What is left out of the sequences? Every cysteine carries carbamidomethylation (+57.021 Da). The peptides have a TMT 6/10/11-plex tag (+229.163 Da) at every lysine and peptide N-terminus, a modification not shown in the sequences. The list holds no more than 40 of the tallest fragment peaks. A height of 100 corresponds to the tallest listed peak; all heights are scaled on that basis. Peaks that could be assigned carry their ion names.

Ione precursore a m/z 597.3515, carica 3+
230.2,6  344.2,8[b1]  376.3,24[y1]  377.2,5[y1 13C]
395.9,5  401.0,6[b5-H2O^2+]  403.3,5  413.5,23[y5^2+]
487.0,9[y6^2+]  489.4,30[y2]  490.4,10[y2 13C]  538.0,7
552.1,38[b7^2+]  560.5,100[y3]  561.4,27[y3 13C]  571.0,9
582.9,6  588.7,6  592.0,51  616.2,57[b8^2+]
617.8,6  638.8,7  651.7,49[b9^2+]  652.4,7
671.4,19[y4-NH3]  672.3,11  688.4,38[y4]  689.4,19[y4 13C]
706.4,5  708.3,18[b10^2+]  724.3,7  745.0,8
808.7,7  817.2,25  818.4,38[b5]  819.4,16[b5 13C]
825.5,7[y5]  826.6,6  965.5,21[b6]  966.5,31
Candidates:
* NPYTIFHQALK	99%
Mods: only the fixed ones
Chemical formula: C79[13C]8H134N18[15N]2O20
Error: +1.9 ppm
Explained intensity: 72%
Bond coverage: 7 of 10
Protein match: Small ribosomal subunit protein uS7m (MRPS7, Q9Y2R9)
Residues: 140-150
Protein's organism: Homo sapiens
Residues the ladder does not order: P2-I5

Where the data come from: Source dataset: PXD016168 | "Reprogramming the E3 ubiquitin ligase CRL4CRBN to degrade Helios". Derived from Homo sapiens. Sample details: run type: fraction series; strain: Jurkat; material: cells; health: T-cell acute lymphoblastic leukemia cell line; time: 4 hours; tmt channels: vehicle (DMSO) x3, ALV1 1 µM, ALV2 1 µM; fraction: 4. The sample was digested using trypsin. Mass spectrometer Orbitrap Fusion Lumos, fragmentation CID. Fragment tolerance: 0.5 m/z.